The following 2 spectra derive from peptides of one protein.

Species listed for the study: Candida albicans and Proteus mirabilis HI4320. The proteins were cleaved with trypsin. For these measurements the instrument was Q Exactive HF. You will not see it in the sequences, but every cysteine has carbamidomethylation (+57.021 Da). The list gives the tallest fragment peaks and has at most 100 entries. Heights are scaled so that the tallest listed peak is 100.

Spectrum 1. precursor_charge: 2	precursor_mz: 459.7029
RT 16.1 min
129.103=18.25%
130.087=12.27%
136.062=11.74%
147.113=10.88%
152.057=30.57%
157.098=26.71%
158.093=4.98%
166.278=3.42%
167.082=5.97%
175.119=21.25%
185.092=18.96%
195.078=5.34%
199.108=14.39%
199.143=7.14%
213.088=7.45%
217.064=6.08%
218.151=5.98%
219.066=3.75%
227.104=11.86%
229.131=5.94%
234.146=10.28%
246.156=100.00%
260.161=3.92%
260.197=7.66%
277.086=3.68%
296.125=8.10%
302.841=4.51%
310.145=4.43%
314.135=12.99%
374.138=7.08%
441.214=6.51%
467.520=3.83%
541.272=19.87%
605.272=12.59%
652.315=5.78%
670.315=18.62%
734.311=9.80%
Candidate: SPEM(+15.99)PDAR
Confidence in the match: secure
Identified fragments:
157.098  a2
158.093  y1-NH3
167.082  b2-H2O
175.119  y1
185.092  b2
199.108  PE-CO internal
213.088  PD internal
227.104  PE internal
229.131  y2-NH3
246.156  y2
277.086  EM(+15.99) internal
296.125  b3-H2O
314.135  b3
374.138  PEM(+15.99) internal
441.214  y4-NH3
541.272  y5-CH4SO
605.272  y5
670.315  y6-CH4SO
734.311  y6

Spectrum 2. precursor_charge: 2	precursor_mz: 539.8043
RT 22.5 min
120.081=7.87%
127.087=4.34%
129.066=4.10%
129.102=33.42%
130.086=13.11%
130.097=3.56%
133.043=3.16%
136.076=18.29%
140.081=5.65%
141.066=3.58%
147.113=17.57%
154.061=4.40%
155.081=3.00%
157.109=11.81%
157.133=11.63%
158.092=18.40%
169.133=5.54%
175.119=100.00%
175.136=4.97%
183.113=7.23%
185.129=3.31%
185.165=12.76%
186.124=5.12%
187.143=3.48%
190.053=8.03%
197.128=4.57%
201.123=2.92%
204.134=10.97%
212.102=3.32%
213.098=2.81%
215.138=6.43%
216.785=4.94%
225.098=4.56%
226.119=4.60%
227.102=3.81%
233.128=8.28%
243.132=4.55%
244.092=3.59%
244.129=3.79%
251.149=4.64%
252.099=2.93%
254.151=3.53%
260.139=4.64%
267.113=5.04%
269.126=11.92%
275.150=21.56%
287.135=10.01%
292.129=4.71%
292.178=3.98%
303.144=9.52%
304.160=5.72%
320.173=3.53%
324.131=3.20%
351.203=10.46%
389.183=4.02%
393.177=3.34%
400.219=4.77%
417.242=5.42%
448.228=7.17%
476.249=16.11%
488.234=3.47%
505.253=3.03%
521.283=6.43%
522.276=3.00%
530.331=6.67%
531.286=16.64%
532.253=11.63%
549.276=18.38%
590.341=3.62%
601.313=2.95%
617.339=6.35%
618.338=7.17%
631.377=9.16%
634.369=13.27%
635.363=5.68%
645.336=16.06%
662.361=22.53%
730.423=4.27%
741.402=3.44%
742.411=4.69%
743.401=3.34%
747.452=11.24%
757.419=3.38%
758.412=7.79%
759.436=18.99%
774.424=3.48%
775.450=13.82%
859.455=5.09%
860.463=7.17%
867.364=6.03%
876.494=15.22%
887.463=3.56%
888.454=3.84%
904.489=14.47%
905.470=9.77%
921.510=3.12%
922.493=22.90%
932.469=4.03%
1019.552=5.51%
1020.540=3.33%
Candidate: RYQTIIER
Confidence in the match: secure
Identified fragments:
136.076  imm Y
157.109  y1-H2O
158.092  y1-NH3
175.119  y1
187.143  TI-CO internal
197.128  TI-H2O internal
215.138  TI internal
243.132  IE internal
287.135  y2-NH3
292.129  YQ internal
292.178  a2
303.144  b2-NH3
304.160  y2
320.173  b2
393.177  YQT internal
400.219  y3-NH3
417.242  y3
448.228  b3
521.283  a4
530.331  y4
531.286  precursor-NH3 2+
532.253  b4-NH3
549.276  b4
631.377  y5
634.369  a5
645.336  b5-NH3
662.361  b5
742.411  y6-NH3
747.452  a6
758.412  b6-NH3
759.436  y6
775.450  b6
876.494  a7
887.463  b7-NH3
904.489  b7
905.470  y7-NH3
922.493  y7

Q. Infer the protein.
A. UPF0304 protein PMI1769 (PMI1769, B4EZD7, Proteus mirabilis).

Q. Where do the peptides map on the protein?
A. RYQTIIER (32-39), SPEMPDAR (82-89).

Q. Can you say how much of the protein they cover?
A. In residues: 16 of 165, or 10%.